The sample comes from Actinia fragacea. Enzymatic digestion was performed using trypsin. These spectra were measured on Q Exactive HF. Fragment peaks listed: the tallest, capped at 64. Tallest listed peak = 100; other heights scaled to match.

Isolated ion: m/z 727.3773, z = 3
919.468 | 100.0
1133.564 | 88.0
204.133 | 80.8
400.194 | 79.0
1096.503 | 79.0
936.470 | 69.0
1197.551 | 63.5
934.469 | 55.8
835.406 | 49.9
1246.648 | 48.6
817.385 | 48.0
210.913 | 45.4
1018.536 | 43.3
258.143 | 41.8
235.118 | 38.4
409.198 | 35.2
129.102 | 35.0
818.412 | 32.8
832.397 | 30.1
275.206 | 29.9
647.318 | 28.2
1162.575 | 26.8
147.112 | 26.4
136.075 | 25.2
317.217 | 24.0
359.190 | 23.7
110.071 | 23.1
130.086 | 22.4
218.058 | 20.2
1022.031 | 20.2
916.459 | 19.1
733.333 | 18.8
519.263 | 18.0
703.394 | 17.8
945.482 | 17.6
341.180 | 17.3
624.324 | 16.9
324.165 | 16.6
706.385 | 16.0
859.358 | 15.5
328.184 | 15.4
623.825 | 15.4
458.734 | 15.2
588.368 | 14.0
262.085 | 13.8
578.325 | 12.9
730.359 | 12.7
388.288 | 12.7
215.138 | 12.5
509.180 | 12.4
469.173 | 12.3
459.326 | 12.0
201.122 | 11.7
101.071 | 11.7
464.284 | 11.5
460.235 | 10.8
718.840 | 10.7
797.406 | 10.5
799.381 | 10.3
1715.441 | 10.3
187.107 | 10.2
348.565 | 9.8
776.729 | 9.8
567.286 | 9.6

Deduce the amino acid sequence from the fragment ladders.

Precursor m/z = 727.3773, charge = 3+, neutral mass = 2179.110 Da.

The y ions, taken from the C-terminus, build up from water plus a proton (19.018):
y1 147.112: +128.094 = K
y2 275.206: +128.094 = K
y3 388.288: +113.082 = L/I
y4 459.326: +71.038 = A
y5 588.368: +129.042 = E
y6 703.394: +115.026 = D
y7 818.412: +115.018 = D
y8 919.468: +101.056 = T
y9 1018.536: +99.068 = V
y10 1133.564: +115.028 = D
y11 1246.648: +113.084 = L/I
Final y -> MH+: 933.47 = an unresolved gap

b-ion ladder, read starting at the N-terminus, from a single proton (1.007):
b2 235.118: +234.111 = a gap consistent with A + Y, or F + S, or H + P
b? 519.263: +284.145 = a gap consistent with F + H, or Q + R
b? 647.318: +128.055 = Q
b? 835.406: +188.088 = a gap consistent with S + T
b? 934.469: +99.063 = V
b? 1162.575: +228.106 = a gap consistent with D + L/I, or E + V, or M + P

So far the sequence reads [234.111 Da][284.145 Da]Q[188.088 Da]VLDVTDDEALKK, with masses in place of the unread parts. Any L could be I.

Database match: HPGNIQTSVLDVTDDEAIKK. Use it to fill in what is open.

Gap 234.111 -> HP (234.112)
Gap 284.145 -> GNI (284.148)
Gap 188.088 -> TS (188.080)
Total: 2179.112 Da calculated, 2179.110 Da from the precursor.

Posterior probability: 0.99
Annotated peaks: 147.112 -> y1+; 275.206 -> y2+; 388.288 -> y3+; 459.326 -> y4+; 588.368 -> y5+; 703.394 -> y6+; 818.412 -> y7+; 919.468 -> y8+; 460.235 -> y8++; 1018.536 -> y9+; 1133.564 -> y10+; 567.286 -> y10++; 1246.648 -> y11+; 623.825 -> y11++; 1022.031 -> y19++; 235.118 -> b2+; 519.263 -> b5+; 647.318 -> b6+; 324.165 -> b6++; 835.406 -> b8+; 934.469 -> b9+; 1162.575 -> b11+; 129.102 -> y1-H2O+; 130.086 -> y1-NH3+; 936.470 -> y17-NH3++; 730.359 -> b7-H2O+; 817.385 -> b8-H2O+; 409.198 -> b8-H2O++; 916.459 -> b9-H2O+; 458.734 -> b9-H2O++; 187.107 -> internal SV; 201.122 -> internal VT; 328.184 -> internal VLD; 101.071 -> imm(Q); 110.071 -> imm(H); 624.324 -> y11++ isotope